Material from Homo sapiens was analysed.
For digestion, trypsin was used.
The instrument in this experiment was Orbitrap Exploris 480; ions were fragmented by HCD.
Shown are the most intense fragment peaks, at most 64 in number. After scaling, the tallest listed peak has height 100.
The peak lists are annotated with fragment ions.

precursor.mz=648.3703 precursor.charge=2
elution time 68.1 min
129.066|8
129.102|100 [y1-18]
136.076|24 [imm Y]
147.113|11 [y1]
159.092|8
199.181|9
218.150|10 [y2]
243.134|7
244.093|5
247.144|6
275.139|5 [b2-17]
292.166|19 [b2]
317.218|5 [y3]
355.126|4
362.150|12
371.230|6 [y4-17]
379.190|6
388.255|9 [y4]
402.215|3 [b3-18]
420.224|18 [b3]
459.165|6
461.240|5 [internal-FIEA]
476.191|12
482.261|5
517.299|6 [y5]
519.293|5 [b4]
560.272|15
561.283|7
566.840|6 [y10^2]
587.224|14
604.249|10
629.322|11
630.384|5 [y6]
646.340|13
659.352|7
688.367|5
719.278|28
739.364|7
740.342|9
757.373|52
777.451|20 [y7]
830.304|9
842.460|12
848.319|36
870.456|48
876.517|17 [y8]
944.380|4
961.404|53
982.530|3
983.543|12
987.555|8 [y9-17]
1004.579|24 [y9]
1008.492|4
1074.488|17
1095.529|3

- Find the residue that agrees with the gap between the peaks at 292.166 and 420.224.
  The spacing comes out at 128.058. That corresponds to glutamine (Q), residue mass 128.059.

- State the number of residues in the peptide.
  It has 11 residues.

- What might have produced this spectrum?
  YKQVFIEAVAK (confidence 0.99)

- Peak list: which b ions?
  b2, b3 and b4.

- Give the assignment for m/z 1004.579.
  m/z 1004.579 is due to y9, that is, the last 9 residues (QVFIEAVAK), charge 1+.